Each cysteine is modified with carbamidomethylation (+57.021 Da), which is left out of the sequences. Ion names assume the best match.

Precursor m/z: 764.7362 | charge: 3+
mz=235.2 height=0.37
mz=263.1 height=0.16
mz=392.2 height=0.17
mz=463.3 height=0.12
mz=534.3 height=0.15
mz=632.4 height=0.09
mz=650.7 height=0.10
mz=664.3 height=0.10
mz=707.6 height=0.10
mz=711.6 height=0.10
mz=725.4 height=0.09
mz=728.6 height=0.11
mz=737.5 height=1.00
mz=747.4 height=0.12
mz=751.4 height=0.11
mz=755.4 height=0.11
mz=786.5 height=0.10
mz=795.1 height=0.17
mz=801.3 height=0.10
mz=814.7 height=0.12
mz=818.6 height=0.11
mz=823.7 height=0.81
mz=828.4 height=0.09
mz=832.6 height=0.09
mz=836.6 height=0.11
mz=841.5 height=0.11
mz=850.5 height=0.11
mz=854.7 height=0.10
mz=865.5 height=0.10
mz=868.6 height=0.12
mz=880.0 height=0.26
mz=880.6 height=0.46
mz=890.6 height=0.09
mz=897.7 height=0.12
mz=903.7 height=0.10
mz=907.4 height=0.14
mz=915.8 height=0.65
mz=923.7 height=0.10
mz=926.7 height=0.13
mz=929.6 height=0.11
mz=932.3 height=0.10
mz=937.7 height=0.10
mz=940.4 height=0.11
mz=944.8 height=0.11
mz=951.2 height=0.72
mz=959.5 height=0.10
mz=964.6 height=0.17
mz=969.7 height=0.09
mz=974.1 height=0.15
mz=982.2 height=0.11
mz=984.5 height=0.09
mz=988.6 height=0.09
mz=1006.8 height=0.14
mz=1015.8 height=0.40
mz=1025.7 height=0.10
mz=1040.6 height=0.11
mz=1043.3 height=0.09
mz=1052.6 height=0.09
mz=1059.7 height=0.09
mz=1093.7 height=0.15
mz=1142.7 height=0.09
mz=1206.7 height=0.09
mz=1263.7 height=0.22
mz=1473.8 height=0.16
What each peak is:
y12++ 737.5
y14++ 823.7
y17++ 951.2
y16++ 915.8
y18++ 1015.8
a2 235.2
y15++ 880.0
y10 1263.7
y7 964.6
y13++ 795.1
b3 392.2
b2 263.1
y12 1473.8
y8 1093.7
b5 534.3
y18-H2O++ 1006.8
b17-H2O++ 926.7
b4 463.3
y14-H2O++ 814.7
y12-H2O++ or b14++ 728.6
y6 836.6
y5 707.6
b8-H2O 801.3
y10++ 632.4
y9 1206.7
Candidates, best first:
* DFEAALGDPIGLEKERQIYK, high, 99%
Molecular formula: C103H162N26O33
Precursor error: +3.1 ppm
Bonds covered: 13 of 19
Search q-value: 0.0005
Protein match: Sorbin and SH3 domain-containing protein 1 isoform X1 (SORBS1, A0ABM5FZZ8)
Location: 906-925
Species: Pogona vitticeps
Neutral mass: 2291.187 Da

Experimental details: Sample species: Pogona vitticeps. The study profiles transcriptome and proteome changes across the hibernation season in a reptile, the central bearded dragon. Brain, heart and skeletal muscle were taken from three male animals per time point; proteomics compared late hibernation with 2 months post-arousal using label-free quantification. Proteolytic enzyme: trypsin. MS instrument: Orbitrap Fusion Lumos. Fragments were measured at unit resolution, so match them within 0.5 m/z.